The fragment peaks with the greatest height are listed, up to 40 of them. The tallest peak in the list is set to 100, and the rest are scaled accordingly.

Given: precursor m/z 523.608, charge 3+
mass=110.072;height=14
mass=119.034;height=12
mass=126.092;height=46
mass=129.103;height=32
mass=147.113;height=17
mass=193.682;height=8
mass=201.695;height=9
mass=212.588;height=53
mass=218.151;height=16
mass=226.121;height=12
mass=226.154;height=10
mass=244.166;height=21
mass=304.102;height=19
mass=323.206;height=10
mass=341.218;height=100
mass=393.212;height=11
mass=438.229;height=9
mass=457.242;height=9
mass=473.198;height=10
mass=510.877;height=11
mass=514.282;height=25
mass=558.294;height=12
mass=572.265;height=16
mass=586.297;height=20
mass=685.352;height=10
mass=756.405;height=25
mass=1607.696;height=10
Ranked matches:
* VNKDDIQK[Acetyl]MNPPK: 0.99
Mods: acetylation on K8
Chemical formula: C67H113N19O22S
Share of listed intensity explained: 61%
Bonds covered: 8 of 12
Neutral mass: 1567.802 Da
Order not shown by the fragments: V1-D4, M9-N10
Annotated peaks:
126.092	Imm-K(ac)-NH3
129.103	y1-H2O
147.113	y1
226.154	y2-H2O
244.166	y2
323.206	y3-H2O
341.218	y3
438.229	y4-NH3
457.242	b4
473.198	int. NKDD
572.265	b5
586.297	y5
685.352	b6
756.405	y6

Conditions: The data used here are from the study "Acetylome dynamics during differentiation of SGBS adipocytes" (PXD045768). This one is from Homo sapiens. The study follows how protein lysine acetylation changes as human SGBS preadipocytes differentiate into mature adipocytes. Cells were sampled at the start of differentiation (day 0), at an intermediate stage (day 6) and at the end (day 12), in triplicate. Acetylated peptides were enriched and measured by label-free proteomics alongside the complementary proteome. Recorded for this sample: strain: SGBS; material: differentiating adipocytes (cells); treatment: adipogenic differentiation; extract: acetyl-lysine immunoaffinity enriched peptides. Proteins were subjected to digestion with trypsin. MS instrument: Q Exactive HF.